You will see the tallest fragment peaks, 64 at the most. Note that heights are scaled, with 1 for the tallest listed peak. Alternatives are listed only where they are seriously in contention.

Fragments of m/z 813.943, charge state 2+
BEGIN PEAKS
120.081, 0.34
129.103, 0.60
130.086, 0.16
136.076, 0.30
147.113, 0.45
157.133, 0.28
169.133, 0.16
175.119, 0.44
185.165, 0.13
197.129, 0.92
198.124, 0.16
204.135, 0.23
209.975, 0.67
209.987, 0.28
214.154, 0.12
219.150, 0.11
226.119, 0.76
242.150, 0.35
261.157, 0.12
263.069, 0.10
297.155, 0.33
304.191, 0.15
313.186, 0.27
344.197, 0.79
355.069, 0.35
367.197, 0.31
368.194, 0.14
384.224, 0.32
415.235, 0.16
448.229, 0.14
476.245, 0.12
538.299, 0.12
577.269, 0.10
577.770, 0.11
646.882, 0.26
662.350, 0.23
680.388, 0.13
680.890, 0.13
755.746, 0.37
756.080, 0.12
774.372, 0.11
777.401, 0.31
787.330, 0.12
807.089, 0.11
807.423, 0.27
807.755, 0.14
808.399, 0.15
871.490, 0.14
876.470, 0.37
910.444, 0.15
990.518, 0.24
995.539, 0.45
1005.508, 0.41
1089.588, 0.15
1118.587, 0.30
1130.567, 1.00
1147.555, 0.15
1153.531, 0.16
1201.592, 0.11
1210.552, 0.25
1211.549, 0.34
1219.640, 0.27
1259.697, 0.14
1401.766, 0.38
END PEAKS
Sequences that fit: {"PQAAGLVNTLSVNTNK": "99%"}
Theoretical neutral mass: 1625.8737 Da | Explained intensity: 35% | Backbone bonds with an ion: 10 of 15 | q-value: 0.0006 | Measured neutral mass: 1625.871 Da
Identified fragments: y1 (147.11), y2 (261.16), y4 (476.25), y6 (662.35), y8 (876.47), y9 (990.52), y10 (1089.59), y12 (1259.70), y14 (1401.77), b2 (226.12), b3 (297.16), b4 (368.19), b6 (538.30), y1-18 (129.10), y1-17 (130.09), y3-18 (344.20), a2 (198.12), internal AGL (242.15), internal AAGL (313.19), internal GLVN (384.22)

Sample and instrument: The sample was taken from Cupriavidus necator H16. The sample: strain: H16 (DSM 428); genome: GCA_000009285.2; material: whole cells; setting: chemostat steady state; medium: minimal medium, ammonium limitation (fructose carbon source); dilution rate: 0.25 per hour. Digestion of the proteins employed trypsin. How were the spectra acquired? On Q Exactive HF, using HCD.